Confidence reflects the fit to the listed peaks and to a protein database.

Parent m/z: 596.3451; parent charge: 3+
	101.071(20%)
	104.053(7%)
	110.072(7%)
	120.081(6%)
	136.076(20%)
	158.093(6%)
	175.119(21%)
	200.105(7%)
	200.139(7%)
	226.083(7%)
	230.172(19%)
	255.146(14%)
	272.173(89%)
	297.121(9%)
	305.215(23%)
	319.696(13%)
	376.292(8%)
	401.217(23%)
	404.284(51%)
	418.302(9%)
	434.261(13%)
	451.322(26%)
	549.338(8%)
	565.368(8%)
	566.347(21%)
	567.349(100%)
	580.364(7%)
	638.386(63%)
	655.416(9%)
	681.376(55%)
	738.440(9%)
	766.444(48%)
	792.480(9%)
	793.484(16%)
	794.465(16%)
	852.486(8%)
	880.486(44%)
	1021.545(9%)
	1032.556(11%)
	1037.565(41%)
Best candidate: [+304.2071]-VYAQNLIDDK[+304.2071]
Reliability: 99%
Formula: C68[13C]14H133N15[15N]4O24
Mass error: +0.7 ppm
Matched intensity: 58%
Cleavages seen: 9 of 9
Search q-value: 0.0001
Source protein: SH3 and multiple ankyrin repeat domains protein 3 (Shank3, Q4ACU6)
Location: 96-105
Protein's organism: Mus musculus
Measured neutral mass: 1786.013 Da
Order not fixed by the main ion series: none
Explained peaks: 451.322 y1; 566.347 y2; 681.376 y3; 794.465 y4; 404.284 b1; 567.349 b2; 638.386 b3; 766.444 b4; 880.486 b5; 549.338 b2-18; 376.292 a1; 200.105 int AQ; 101.071 Q immonium; 136.076 Y immonium; 305.215 cleaved tag

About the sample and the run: The specimen is from Mus musculus. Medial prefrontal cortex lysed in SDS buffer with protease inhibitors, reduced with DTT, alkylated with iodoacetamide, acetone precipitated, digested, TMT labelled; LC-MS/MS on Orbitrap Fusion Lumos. Conditions of this sample: material: medial prefrontal cortex. The enzyme used for digestion was trypsin. Measured on Orbitrap Fusion Lumos.